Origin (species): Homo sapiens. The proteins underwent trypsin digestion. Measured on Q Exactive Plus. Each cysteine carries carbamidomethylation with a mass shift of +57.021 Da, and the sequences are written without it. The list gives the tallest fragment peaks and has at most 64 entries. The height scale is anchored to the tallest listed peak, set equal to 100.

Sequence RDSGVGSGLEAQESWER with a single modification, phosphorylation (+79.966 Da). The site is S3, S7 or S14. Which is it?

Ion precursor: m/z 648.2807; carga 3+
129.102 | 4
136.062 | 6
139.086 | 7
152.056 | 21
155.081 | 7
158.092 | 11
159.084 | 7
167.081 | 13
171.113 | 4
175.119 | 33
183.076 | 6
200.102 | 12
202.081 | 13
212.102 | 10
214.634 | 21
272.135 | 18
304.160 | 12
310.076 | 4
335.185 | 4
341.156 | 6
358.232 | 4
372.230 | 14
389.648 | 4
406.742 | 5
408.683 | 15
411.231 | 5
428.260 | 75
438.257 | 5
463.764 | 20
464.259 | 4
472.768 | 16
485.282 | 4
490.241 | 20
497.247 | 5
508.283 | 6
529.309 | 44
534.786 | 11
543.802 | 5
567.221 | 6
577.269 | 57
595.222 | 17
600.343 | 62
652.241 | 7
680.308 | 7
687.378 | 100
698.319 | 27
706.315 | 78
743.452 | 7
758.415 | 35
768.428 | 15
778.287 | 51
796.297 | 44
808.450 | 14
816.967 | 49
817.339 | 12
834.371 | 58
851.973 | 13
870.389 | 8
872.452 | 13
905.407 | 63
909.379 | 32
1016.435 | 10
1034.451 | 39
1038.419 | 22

S3 bears the modification, and the peptide is RDS[Phospho]GVGSGLEAQESWER. The evidence from b5 at 595.222 and b6 at 652.241 fits S3 and not S7. y5 at 706.315, y6 at 834.371 and y7 at 905.407 can be explained by S3 but not by S14.

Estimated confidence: secure
Marked peaks:
- 158.092: y1-NH3
- 171.113: internal-GL
- 175.119: y1
- 200.102: internal-AQ
- 202.081: internal-GSG
- 272.135: b2
- 304.160: y2
- 341.156: b3-H3PO4
- 389.648: b8-H2O^2
- 408.683: y6-H2O^2
- 490.241: y3
- 497.247: b5-H3PO4
- 577.269: y4
- 595.222: b5
- 652.241: b6
- 698.319: b8-H3PO4
- 706.315: y5
- 778.287: b8-H2O
- 796.297: b8
- 817.339: y6-NH3
- 834.371: y6
- 905.407: y7
- 909.379: b9
- 1016.435: y8-H2O
- 1034.451: y8
- 1038.419: b10